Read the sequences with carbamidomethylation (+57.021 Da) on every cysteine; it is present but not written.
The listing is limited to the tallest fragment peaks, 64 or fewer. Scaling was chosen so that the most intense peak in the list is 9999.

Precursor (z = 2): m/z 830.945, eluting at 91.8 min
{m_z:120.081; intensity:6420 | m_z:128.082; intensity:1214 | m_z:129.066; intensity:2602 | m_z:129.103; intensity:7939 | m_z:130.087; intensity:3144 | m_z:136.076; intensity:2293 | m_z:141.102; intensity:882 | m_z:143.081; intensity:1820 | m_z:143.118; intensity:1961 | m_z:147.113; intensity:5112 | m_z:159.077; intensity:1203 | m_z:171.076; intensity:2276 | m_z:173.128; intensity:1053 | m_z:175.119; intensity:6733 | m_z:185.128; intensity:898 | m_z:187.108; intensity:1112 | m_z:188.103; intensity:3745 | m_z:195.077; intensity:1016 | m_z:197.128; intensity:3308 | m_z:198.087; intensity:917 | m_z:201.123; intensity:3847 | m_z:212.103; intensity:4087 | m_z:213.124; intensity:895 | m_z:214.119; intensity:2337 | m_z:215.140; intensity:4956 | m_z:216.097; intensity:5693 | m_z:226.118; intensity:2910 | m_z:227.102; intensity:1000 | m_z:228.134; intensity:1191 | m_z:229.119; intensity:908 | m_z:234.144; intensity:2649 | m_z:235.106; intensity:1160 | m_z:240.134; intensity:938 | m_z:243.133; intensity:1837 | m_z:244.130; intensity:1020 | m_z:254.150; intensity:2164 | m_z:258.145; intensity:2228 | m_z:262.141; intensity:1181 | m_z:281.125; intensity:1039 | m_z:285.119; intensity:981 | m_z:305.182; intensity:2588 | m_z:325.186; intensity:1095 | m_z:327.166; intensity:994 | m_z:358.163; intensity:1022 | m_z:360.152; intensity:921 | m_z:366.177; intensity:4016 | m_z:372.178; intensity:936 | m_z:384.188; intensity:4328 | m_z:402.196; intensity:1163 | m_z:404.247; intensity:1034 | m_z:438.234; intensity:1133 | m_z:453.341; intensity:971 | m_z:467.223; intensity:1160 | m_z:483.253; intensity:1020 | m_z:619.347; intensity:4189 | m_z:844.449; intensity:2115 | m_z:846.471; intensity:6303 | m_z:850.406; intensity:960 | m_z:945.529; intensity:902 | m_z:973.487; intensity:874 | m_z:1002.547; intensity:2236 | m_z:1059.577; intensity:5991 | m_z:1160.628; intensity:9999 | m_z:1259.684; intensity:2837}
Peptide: GSVSAVTGGVGAVGSAVASK - very strong
PTMs: none
Chemical formula: C69H121N21O26
Explained intensity: 50%
Backbone bonds with an ion: 12 of 19
Ion assignments: 147.113 = y1; 234.144 = y2; 305.182 = y3; 404.247 = y4; 619.347 = y7; 846.471 = y10; 945.529 = y11; 1002.547 = y12; 1059.577 = y13; 1160.628 = y14; 1259.684 = y15; 244.130 = b3; 402.196 = b5; 129.103 = y1-H2O; 130.087 = y1-NH3; 226.118 = b3-H2O; 384.188 = b5-H2O; 483.253 = b6-H2O; 198.087 = int TGG-H2O; 214.119 = int GGV; 216.097 = int TGG; 228.134 = int VGA; 240.134 = int VSA-H2O; 258.145 = int VSA

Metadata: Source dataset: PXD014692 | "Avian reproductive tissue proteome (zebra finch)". Taxonomy: Taeniopygia guttata. Sample conditions: run type: fraction series; extract: RIPA buffer protein extract, SDS-PAGE in-gel tryptic digest. The digest was prepared with trypsin. The fragmentation method was HCD, and the measurements were made on Q Exactive.